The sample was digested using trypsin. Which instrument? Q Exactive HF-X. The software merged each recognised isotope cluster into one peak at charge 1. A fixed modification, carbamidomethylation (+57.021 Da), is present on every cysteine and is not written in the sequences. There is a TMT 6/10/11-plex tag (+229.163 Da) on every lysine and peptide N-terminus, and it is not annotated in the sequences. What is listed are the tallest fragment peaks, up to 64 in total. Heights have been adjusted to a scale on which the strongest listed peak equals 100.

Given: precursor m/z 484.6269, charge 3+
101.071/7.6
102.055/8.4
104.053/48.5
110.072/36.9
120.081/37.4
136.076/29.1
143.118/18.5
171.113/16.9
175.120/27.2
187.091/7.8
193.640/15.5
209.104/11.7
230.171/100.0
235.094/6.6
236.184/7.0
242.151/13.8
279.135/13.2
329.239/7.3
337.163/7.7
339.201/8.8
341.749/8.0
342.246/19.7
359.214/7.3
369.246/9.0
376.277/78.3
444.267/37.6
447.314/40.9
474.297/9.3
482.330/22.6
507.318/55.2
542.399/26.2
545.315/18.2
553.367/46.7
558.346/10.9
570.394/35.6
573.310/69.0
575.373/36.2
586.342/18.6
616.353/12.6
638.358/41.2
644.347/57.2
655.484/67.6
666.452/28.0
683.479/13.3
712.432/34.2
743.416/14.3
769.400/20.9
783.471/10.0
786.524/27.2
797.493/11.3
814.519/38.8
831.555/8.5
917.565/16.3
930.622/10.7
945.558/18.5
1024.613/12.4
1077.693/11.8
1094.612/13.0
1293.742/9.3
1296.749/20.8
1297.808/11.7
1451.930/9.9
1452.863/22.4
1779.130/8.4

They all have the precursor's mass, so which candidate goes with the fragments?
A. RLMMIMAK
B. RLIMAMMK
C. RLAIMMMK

Candidate C, RLAIMMMK. b and y ions with a match: 3 for A, 6 for B and 10 for C.

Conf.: 99%
Ions assigned: {"y(1)": 376.277, "y(2)": 507.318, "y(3)": 638.358, "y(4)": 769.400, "b(1)(2+)": 193.640, "b(3)": 570.394, "b(4)": 683.479, "b(4)(2+)": 342.246, "b(5)": 814.519, "b(6)": 945.558, "b(2)-NH3": 482.330, "b(3)-NH3": 553.367, "b(4)-NH3": 666.452, "b(5)-NH3": 797.493, "a(3)": 542.399, "a(4)": 655.484, "a(5)": 786.524, "a(6)": 917.565, "Imm-M": 104.053, "intact tag": 230.171}